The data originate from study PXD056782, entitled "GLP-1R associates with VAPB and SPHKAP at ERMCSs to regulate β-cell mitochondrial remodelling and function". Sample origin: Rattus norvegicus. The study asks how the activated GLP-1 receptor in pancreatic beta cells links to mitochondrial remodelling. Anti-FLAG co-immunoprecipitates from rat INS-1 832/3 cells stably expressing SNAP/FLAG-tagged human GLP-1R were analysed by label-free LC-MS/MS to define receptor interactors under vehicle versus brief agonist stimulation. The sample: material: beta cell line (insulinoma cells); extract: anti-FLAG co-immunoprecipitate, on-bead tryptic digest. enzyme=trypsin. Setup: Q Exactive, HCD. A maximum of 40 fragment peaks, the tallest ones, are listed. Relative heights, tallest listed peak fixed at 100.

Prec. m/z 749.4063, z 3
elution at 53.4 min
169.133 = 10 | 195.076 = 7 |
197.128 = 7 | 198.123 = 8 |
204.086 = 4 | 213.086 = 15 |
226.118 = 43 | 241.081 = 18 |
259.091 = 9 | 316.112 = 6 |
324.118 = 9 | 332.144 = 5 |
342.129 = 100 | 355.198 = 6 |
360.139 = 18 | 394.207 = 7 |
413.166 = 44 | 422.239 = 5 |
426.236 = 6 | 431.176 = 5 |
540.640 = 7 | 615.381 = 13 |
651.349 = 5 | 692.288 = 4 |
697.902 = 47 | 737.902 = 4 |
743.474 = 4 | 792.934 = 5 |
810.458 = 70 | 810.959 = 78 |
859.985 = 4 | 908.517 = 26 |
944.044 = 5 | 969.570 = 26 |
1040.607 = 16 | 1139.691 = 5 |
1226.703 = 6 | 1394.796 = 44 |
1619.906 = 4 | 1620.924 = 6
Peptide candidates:
#1 (ac)-SETAPVPQPASVAPEKPAATKK, 99%
Modifications: acetylation on the N-terminus; Calculated monoisotopic mass: 2245.1954 Da; Precursor mass error: +0.7 ppm; Intensity explained: 89%; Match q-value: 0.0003; Precursor neutral mass: 2245.197 Da; Residues the ladder does not order: S1-E2, P7-Q8, P9-A10, S11-V12, P14-E15, P17-K22
Marked peaks:
- int PV-CO, 169.133
- int PV, 197.128
- int PQ-CO, 198.123
- int PQ, 226.118
- b2-H2O, 241.081
- b2, 259.091
- a3, 332.144
- b3-H2O, 342.129
- int PEK, 355.198
- b3, 360.139
- int PQPA, 394.207
- b4-H2O, 413.166
- int PVPQ, 422.239
- int APEK, 426.236
- b4, 431.176
- y6, 615.381
- y14 2+, 697.902
- y7, 743.474
- y16 2+, 810.458
- y16 2+ M+1, 810.959
- y17 2+, 859.985
- y18 2+, 908.517
- y19 2+, 944.044
- y9, 969.570
- y10, 1040.607
- y12, 1226.703
- y14, 1394.796
- y16, 1619.906